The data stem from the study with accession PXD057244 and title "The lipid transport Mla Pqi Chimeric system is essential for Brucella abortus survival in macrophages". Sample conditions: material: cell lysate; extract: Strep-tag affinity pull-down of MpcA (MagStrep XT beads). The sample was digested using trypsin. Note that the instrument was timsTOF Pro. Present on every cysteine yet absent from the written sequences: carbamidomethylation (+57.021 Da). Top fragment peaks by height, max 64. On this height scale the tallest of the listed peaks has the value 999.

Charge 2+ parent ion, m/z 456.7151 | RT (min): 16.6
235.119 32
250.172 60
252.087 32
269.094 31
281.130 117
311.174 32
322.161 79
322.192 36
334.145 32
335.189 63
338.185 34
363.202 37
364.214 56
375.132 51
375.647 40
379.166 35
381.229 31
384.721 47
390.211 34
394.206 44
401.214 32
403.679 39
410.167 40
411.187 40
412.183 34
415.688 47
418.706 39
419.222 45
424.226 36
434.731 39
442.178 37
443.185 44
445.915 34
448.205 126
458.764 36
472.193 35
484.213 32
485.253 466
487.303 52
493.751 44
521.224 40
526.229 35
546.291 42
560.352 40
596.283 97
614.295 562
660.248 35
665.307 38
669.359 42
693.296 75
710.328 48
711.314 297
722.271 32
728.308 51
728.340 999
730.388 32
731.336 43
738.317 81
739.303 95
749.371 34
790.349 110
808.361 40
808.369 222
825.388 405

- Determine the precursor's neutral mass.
  911.416 Da, where the mass equals 2 times (m/z − 1.00728).

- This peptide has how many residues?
  A total of 7 residues.

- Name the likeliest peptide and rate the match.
  SPNEFYR
Estimated probability: 99%

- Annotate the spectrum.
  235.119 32 n/a
250.172 60 n/a
252.087 32 n/a
269.094 31 n/a
281.130 117 n/a
311.174 32 n/a
322.161 79 n/a
322.192 36 n/a
334.145 32 n/a
335.189 63 n/a
338.185 34 y2+
363.202 37 n/a
364.214 56 n/a
375.132 51 n/a
375.647 40 n/a
379.166 35 n/a
381.229 31 n/a
384.721 47 n/a
390.211 34 n/a
394.206 44 n/a
401.214 32 n/a
403.679 39 n/a
410.167 40 b4-H2O+
411.187 40 n/a
412.183 34 n/a
415.688 47 n/a
418.706 39 n/a
419.222 45 n/a
424.226 36 n/a
434.731 39 n/a
442.178 37 n/a
443.185 44 n/a
445.915 34 n/a
448.205 126 parent-NH3++
458.764 36 n/a
472.193 35 n/a
484.213 32 n/a
485.253 466 y3+
487.303 52 n/a
493.751 44 n/a
521.224 40 n/a
526.229 35 n/a
546.291 42 n/a
560.352 40 n/a
596.283 97 y4-H2O+
614.295 562 y4+
660.248 35 n/a
665.307 38 n/a
669.359 42 n/a
693.296 75 n/a
710.328 48 y5-H2O+
711.314 297 y5-NH3+
722.271 32 n/a
728.308 51 n/a
728.340 999 y5+
730.388 32 n/a
731.336 43 n/a
738.317 81 b6+
739.303 95 n/a
749.371 34 n/a
790.349 110 n/a
808.361 40 y6-NH3+
808.369 222 n/a
825.388 405 y6+

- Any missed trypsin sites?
  None present.

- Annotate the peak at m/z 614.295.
  m/z 614.295 is labelled y4+, which refers to the last 4 residues (EFYR), charge 1+.

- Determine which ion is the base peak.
  The peak at m/z 728.340 is y5+: the last 5 residues (NEFYR), charge 1+.